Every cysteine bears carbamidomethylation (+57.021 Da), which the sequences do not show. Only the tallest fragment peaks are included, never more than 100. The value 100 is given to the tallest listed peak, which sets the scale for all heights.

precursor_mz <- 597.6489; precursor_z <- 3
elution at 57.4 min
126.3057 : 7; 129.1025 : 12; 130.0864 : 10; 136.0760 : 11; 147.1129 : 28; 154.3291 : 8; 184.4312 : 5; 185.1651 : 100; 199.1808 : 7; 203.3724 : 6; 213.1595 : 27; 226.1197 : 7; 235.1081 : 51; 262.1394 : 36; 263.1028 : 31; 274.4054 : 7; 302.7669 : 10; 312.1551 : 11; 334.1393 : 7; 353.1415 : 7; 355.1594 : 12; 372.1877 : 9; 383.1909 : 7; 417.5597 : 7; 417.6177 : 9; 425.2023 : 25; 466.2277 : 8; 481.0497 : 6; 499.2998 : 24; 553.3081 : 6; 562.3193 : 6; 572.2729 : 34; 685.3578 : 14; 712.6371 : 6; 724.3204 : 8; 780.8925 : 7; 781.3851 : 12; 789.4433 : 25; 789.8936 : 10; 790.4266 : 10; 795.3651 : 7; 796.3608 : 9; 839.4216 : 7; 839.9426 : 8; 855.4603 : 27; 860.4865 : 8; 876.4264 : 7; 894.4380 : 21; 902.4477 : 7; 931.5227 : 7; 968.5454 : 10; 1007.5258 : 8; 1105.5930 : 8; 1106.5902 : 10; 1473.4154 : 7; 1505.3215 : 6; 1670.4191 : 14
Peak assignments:
| m/z | ion |
|---|---|
| 147.11 | y_1 +K |
| 262.14 | y_2 +D |
| 425.20 | y_3 +Y |
| 572.27 | y_4 +F |
| 685.36 | y_5 +I |
| 855.46 | y_7 +AV |
| 968.55 | y_8 +L |
| 1105.59 | y_9 +H |
| 553.31 | y_9 2+ |
| 789.89 | y_13 2+ |
| 839.42 | y_14 2+ +V |
| 213.16 | b_2 +LV |
| 1007.53 | b_9 |
| 1106.59 | b_10 +V |
| 129.10 | y_1-H2O |
| 130.09 | y_1-NH3 |
| 780.89 | y_13-H2O 2+ |
| 781.39 | y_13-NH3 2+ |
| 185.17 | a_2 |
| 136.08 | imm Y |
Ranking:
1. LVENTEHLAVIFYDK: firm
Modifications: none
Formula: C83H127N19O25
Calculated monoisotopic mass: 1789.9251 Da
Explained intensity: 50%
Cleavages seen: 11 of 14
Observed mass: 1789.925 Da
Residues the ladder does not order: E3-E6
Another precursor seems to contribute: DFAAGGISAAVSK/2 at m/z 597.31, with b_2 263.10, b_3 334.14, y_6 562.32, y_9 789.44, y_10 860.49, y_11 931.52

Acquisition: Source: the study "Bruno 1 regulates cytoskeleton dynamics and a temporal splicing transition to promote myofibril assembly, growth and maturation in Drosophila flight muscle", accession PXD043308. The sample is from Drosophila melanogaster. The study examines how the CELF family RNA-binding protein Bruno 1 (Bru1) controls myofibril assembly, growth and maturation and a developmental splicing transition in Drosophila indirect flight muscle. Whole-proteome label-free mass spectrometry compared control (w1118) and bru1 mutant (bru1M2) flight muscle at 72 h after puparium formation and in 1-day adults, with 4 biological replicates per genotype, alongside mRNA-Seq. Conditions of this sample: material: flight muscle. The peptides come from proteins digested with trypsin. The instrument in this experiment was Q Exactive HF; ions were fragmented by HCD.